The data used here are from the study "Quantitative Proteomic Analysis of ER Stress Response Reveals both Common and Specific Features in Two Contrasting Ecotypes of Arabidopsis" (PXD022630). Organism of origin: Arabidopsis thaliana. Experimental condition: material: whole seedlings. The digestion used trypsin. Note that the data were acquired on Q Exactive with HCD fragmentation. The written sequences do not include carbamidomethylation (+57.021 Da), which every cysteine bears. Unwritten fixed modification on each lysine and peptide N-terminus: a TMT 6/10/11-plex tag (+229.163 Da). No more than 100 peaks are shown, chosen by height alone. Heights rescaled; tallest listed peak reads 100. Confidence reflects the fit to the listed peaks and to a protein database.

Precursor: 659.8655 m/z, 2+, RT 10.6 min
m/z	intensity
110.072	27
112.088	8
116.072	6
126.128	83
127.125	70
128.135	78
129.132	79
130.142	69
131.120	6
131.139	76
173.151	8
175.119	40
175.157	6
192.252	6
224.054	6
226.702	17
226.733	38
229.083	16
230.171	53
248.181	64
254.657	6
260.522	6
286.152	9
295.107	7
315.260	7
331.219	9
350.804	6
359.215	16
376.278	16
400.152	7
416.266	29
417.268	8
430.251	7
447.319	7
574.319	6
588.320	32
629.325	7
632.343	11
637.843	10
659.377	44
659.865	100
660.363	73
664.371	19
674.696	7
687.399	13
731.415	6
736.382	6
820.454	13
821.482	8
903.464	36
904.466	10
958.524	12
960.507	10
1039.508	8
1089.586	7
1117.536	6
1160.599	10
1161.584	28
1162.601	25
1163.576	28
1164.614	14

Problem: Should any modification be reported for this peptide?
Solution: No reportable modification.

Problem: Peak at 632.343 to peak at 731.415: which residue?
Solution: A residue mass of 99.068, that of valine (V), matches the observed gap of 99.072.

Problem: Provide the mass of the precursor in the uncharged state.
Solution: 1317.716 Da, the result of (m/z minus 1.00728) times 2.

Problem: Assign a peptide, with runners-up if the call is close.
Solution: EASAVTDLQR 0.99

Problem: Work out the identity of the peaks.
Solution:
* 175.119 = y1
* 416.266 = y3
* 632.343 = y5
* 731.415 = y6
* 960.507 = y9
* 359.215 = b1
* 430.251 = b2
* 588.320 = b4
* 687.399 = b5
* 903.464 = b7
* 286.152 = y2-NH3
* 331.219 = a1
* 659.865 = precursor²⁺
* 112.088 = imm. R-NH3
* 230.171 = tag ion
* 126.128 = reporter
* 127.125 = reporter
* 128.135 = reporter
* 129.132 = reporter
* 130.142 = reporter
* 131.139 = reporter
* 417.268 = y3 M+1
* 660.363 = precursor²⁺ M+1
* 904.466 = b7 M+1

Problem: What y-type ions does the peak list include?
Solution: y1, y3, y5, y6 and y9.

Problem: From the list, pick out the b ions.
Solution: b1, b2, b4, b5 and b7.

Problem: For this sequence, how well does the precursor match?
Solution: The theoretical m/z is 659.8618, which gives an error of +5.5 ppm.